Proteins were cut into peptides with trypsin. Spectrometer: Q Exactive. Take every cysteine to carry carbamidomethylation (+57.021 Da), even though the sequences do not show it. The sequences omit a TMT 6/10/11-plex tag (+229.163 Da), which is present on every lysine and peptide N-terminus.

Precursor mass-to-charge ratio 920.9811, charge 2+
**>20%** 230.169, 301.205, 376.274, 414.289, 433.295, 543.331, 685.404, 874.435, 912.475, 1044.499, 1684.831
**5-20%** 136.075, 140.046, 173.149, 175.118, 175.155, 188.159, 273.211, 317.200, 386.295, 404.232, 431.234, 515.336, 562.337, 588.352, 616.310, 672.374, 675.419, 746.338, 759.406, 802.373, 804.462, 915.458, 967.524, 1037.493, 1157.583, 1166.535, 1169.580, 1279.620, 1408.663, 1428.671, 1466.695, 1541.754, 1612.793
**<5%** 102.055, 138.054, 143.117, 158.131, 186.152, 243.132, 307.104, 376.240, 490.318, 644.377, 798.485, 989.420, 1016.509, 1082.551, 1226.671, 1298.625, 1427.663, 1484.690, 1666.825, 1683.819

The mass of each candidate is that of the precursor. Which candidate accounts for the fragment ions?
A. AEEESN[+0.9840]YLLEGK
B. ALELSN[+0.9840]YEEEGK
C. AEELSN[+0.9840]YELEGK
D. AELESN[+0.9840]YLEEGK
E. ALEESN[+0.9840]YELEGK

It is E, ALEESN[+0.9840]YELEGK.

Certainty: very strong
Marked peaks: 102.055 (immonium E) | 136.075 (immonium Y) | 230.169 (intact tag) | 243.132 (int. LE) | 273.211 (a1) | 301.205 (b1) | 376.274 (y1) | 386.295 (a2) | 414.289 (b2) | 433.295 (y2) | 515.336 (a3) | 543.331 (b3) | 562.337 (y3) | 644.377 (a4) | 672.374 (b4) | 675.419 (y4) | 759.406 (b5) | 804.462 (y5) | 874.435 (b6) | 967.524 (y6) | 1037.493 (b7) | 1082.551 (y7) | 1166.535 (b8) | 1169.580 (y8) | 1279.620 (b9) | 1298.625 (y9) | 1408.663 (b10) | 1427.663 (y10)